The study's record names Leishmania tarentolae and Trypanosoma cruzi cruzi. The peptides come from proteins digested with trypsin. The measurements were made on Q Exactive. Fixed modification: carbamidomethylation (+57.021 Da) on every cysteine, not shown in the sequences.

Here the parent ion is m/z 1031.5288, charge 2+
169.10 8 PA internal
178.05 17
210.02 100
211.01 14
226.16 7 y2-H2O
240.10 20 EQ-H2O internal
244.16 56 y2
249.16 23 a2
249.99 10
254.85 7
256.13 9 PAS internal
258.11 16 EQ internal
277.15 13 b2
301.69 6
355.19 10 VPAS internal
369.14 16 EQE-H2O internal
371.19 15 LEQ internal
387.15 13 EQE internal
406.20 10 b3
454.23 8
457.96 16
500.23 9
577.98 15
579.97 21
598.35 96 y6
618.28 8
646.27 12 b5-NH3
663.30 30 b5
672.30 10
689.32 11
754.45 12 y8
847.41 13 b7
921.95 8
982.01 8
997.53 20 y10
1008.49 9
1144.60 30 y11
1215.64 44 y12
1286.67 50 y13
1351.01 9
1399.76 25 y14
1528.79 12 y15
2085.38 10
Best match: YLEQEIAAFNEGVPASVPK
Confidence: confident
Modified residues: none | Molecular formula: C94H144N22O30 | Theoretical neutral mass: 2061.0419 Da | Precursor mass error: +0.6 ppm | Matched intensity: 65% | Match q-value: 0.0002 | Stretches of unproven order: Y1-L2, N10-E11, G12-V13, P14-V17, P18-K19